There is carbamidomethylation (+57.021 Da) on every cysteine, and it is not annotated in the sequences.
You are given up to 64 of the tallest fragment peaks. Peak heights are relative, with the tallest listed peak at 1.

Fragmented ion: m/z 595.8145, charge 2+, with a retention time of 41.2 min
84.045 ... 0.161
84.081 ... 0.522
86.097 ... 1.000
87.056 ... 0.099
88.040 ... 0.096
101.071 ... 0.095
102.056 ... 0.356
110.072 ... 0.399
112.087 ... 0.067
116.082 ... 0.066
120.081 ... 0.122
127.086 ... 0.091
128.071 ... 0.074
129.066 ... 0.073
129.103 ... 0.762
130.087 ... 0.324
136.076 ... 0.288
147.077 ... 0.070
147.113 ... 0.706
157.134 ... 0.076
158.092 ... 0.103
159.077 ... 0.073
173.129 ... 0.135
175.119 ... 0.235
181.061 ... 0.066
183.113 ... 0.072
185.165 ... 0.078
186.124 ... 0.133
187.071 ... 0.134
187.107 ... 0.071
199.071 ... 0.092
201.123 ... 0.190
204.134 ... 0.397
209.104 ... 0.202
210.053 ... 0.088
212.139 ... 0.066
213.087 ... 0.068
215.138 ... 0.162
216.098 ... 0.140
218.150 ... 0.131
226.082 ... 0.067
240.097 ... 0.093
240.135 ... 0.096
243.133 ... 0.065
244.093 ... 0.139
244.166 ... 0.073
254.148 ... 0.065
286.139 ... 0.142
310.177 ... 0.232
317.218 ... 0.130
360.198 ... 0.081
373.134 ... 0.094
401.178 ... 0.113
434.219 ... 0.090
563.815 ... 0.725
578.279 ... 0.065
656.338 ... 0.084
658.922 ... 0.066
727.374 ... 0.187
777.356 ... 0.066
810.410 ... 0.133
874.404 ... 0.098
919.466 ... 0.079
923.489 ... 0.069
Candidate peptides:
- REDVVGAM(ox)LGK, 99%
PTMs: oxidation on M8 | Formula: C49H87N15O17S | Intensity explained: 55% | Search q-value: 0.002 | Protein: CTP synthase (ctps-1, A0A8S4QD99) | Organism: Caenorhabditis elegans | Order taken from the database: R1-D3, V4-G6
Identified fragments: immonium E-H2O at 84.05, immonium K-NH3 at 84.08, immonium L/I at 86.10, immonium D at 88.04, immonium E at 102.06, immonium R-NH3 at 112.09, y1-H2O at 129.10, y1-NH3 at 130.09, y1 at 147.11, y2-H2O at 186.12, y2-NH3 at 187.11, y2 at 204.13, y3 at 317.22, b3 at 401.18, parent-CH4SO²⁺ at 563.82, b6 at 656.34, b7 at 727.37, b8-CH4SO at 810.41, b8 at 874.40, b9-CH4SO at 923.49

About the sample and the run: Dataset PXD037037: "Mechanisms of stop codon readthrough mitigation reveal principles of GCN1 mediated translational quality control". Species listed for the study: Caenorhabditis elegans and Homo sapiens. Proteolysis: trypsin. The instrument was Q Exactive HF, and the fragmentation method was HCD.